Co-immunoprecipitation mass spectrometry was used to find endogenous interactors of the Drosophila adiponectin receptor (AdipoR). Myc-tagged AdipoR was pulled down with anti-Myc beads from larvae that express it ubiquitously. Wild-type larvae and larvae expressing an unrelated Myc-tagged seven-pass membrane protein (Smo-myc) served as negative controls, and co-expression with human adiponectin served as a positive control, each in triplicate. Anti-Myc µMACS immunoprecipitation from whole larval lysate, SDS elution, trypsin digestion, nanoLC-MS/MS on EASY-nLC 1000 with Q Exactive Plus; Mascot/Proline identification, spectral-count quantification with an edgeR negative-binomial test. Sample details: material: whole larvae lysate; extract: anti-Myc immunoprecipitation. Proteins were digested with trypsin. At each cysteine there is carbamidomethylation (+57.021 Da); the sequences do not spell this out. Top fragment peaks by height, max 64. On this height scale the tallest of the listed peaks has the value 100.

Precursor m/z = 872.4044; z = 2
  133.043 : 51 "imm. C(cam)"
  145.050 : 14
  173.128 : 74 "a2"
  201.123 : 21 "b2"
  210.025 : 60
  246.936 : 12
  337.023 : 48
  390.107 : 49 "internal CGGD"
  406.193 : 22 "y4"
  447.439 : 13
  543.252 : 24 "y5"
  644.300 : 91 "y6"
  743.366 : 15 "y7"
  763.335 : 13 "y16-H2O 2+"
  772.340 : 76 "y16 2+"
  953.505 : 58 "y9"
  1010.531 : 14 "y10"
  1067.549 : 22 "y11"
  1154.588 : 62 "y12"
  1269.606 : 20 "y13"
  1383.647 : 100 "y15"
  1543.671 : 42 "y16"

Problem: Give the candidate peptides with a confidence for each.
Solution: SICGGDSGGPLVTHDGSK
Est. probability: 99%

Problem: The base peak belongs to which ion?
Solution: m/z 1383.647: y15, the last 15 residues (GGDSGGPLVTHDGSK), charge 1+.